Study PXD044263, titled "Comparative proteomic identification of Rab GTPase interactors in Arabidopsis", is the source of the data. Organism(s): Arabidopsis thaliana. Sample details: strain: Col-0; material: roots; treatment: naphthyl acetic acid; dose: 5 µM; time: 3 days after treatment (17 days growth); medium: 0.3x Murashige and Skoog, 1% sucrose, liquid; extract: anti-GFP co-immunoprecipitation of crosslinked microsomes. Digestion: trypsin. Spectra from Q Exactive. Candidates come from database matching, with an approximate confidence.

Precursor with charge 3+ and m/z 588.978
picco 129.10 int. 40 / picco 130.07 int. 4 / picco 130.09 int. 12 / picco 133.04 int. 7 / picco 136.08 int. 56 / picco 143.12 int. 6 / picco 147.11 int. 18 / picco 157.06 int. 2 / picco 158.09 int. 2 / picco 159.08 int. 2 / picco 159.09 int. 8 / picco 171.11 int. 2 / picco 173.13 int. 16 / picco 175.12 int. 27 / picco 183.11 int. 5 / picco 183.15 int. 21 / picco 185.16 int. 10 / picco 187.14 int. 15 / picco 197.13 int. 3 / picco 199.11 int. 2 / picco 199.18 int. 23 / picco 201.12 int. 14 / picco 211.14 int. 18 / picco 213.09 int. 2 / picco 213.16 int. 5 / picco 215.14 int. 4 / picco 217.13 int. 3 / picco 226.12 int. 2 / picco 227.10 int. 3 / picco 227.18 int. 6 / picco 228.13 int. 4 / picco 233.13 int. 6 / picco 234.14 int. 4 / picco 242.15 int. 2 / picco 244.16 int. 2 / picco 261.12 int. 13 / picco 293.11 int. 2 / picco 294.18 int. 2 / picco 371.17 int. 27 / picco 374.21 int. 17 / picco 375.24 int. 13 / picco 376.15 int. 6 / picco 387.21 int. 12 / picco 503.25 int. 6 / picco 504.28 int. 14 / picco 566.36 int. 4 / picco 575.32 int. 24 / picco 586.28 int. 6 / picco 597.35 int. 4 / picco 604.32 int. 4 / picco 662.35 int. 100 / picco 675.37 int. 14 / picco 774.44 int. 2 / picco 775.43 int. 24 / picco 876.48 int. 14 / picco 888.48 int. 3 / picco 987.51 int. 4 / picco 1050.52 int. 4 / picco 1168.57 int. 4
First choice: IIC[Carbamidomethyl]PIYETISAETVR
Posterior probability: 0.99
Runners-up: nothing close
PTMs: carbamidomethylation on C3
Molecular formula: C78H129N19O25S
Monoisotopic mass: 1763.9128 Da
Matched intensity: 72%
Ion assignments:
m/z 175.12: y1+
m/z 375.24: y3+
m/z 504.28: y4+
m/z 575.32: y5+
m/z 662.35: y6+
m/z 775.43: y7+
m/z 876.48: y8+
m/z 1168.57: y10+
m/z 227.18: b2+
m/z 387.21: b3+
m/z 597.35: b5+
m/z 158.09: y1-NH3+
m/z 987.51: y9-H2O+
m/z 199.18: a2+
m/z 159.08: int(SA)
m/z 173.13: int(IS-CO)
m/z 183.11: int(IS-H2O)
m/z 183.15: int(PI-CO)
m/z 187.14: int(TI-CO)
m/z 197.13: int(TI-H2O)
m/z 201.12: int(IS)
m/z 211.14: int(PI)
m/z 215.14: int(TI)
m/z 293.11: int(YE)
m/z 371.17: int(IC[Carbamidomethyl]P)
m/z 374.21: int(PIY)
m/z 503.25: int(PIYE)
m/z 133.04: Imm-C(cam)
m/z 136.08: Imm-Y